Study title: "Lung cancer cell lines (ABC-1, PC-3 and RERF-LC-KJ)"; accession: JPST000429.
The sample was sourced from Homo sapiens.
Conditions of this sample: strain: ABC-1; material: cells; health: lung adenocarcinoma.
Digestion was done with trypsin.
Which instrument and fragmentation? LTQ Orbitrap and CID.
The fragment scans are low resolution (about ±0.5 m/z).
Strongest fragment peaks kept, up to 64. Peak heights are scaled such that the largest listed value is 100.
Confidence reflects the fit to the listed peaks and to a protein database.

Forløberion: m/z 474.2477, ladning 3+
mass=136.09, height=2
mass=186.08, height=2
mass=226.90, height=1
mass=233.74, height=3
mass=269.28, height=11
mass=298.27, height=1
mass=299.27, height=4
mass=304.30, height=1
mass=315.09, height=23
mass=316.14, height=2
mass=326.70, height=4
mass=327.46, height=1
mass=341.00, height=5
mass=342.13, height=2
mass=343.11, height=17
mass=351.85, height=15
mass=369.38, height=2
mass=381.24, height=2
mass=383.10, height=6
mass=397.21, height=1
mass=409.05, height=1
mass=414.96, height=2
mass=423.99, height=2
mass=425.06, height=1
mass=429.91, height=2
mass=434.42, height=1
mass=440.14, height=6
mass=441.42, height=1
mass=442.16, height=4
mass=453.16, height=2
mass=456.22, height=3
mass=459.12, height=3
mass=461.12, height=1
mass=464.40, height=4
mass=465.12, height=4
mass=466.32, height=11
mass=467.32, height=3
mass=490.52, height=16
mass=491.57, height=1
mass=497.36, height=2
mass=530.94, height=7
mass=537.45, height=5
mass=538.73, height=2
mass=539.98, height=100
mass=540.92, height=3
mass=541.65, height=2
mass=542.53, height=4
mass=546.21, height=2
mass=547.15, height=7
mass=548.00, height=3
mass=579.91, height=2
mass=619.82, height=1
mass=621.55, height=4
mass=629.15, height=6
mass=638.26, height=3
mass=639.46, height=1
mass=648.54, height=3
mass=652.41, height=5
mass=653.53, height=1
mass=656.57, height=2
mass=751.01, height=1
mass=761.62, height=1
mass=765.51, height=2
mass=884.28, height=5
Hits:
1. (ac)-TKTDPAPMAPPPR 0.95
Molecular formula: C62H101N17O19S
Theoretical neutral mass: 1419.7180 Da
Precursor error: +2.3 ppm
Bond coverage: 2 of 12
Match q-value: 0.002
Source protein: CAP-Gly domain-containing linker protein 3 (CLIP3, Q96DZ5)
Residues: 2-14
Precursor neutral mass: 1419.721 Da
Order not shown by the fragments: T1-M8, P10-R13
Peak assignments:
mass=136.09, height=2 <n/a>
mass=186.08, height=2 <n/a>
mass=226.90, height=1 <n/a>
mass=233.74, height=3 <y4^2>
mass=269.28, height=11 <y5^2>
mass=298.27, height=1 <n/a>
mass=299.27, height=4 <n/a>
mass=304.30, height=1 <n/a>
mass=315.09, height=23 <n/a>
mass=316.14, height=2 <n/a>
mass=326.70, height=4 <n/a>
mass=327.46, height=1 <n/a>
mass=341.00, height=5 <n/a>
mass=342.13, height=2 <n/a>
mass=343.11, height=17 <n/a>
mass=351.85, height=15 <n/a>
mass=369.38, height=2 <n/a>
mass=381.24, height=2 <n/a>
mass=383.10, height=6 <n/a>
mass=397.21, height=1 <n/a>
mass=409.05, height=1 <n/a>
mass=414.96, height=2 <n/a>
mass=423.99, height=2 <n/a>
mass=425.06, height=1 <n/a>
mass=429.91, height=2 <n/a>
mass=434.42, height=1 <n/a>
mass=440.14, height=6 <n/a>
mass=441.42, height=1 <n/a>
mass=442.16, height=4 <n/a>
mass=453.16, height=2 <n/a>
mass=456.22, height=3 <n/a>
mass=459.12, height=3 <n/a>
mass=461.12, height=1 <n/a>
mass=464.40, height=4 <n/a>
mass=465.12, height=4 <n/a>
mass=466.32, height=11 <y4>
mass=467.32, height=3 <n/a>
mass=490.52, height=16 <n/a>
mass=491.57, height=1 <n/a>
mass=497.36, height=2 <n/a>
mass=530.94, height=7 <n/a>
mass=537.45, height=5 <y5>
mass=538.73, height=2 <n/a>
mass=539.98, height=100 <n/a>
mass=540.92, height=3 <n/a>
mass=541.65, height=2 <n/a>
mass=542.53, height=4 <n/a>
mass=546.21, height=2 <n/a>
mass=547.15, height=7 <n/a>
mass=548.00, height=3 <n/a>
mass=579.91, height=2 <n/a>
mass=619.82, height=1 <n/a>
mass=621.55, height=4 <n/a>
mass=629.15, height=6 <n/a>
mass=638.26, height=3 <n/a>
mass=639.46, height=1 <n/a>
mass=648.54, height=3 <n/a>
mass=652.41, height=5 <n/a>
mass=653.53, height=1 <n/a>
mass=656.57, height=2 <n/a>
mass=751.01, height=1 <n/a>
mass=761.62, height=1 <n/a>
mass=765.51, height=2 <n/a>
mass=884.28, height=5 <b8>